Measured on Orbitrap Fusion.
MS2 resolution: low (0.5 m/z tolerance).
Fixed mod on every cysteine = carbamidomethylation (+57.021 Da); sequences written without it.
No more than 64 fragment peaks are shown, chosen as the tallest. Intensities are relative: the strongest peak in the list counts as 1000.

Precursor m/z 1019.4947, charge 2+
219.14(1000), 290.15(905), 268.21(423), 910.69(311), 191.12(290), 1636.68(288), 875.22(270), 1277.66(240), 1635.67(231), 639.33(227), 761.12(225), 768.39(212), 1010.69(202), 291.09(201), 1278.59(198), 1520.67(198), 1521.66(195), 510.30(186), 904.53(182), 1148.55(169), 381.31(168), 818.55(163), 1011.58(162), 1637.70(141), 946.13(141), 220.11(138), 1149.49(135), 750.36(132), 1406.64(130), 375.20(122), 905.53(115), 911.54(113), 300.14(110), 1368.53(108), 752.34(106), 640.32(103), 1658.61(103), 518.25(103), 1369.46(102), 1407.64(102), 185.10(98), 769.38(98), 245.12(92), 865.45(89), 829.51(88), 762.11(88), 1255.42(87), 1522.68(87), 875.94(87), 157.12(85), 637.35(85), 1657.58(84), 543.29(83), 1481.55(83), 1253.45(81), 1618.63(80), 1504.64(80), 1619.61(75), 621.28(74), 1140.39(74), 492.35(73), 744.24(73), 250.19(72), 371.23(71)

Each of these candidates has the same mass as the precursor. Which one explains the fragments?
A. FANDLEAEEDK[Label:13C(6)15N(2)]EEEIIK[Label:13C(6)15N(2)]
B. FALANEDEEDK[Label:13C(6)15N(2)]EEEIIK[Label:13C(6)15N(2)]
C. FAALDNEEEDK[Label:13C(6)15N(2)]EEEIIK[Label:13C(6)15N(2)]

The answer is C. Matches among the b and y ions: 14 for A, 17 for B and 21 for C.

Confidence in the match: confident
Labelled peaks:
219.14	b2
290.15	b3
268.21	y2
910.69	y15^2
191.12	a2
1636.68	y13 13C
1277.66	y10
1635.67	y13
639.33	y5
761.12	y12^2 or b7
768.39	y6
1010.69	p-H2O^2
1278.59	y10 13C
1520.67	y12
1521.66	y12 13C
510.30	y4
904.53	y7
1148.55	y9
381.31	y3
818.55	y13^2
946.13	y16^2
1149.49	y9 13C
750.36	y6-H2O
1406.64	y11
375.20	a4
905.53	y7 13C
640.32	y5 13C
1658.61	b14 13C
518.25	b5
1407.64	y11 13C
769.38	y6 13C
829.51	b14^2
1657.58	b14
1253.45	b11-NH3
1618.63	y13-NH3
1619.61	y13-NH3 13C
621.28	y5-H2O
492.35	y4-H2O
744.24	b7-NH3
250.19	y2-H2O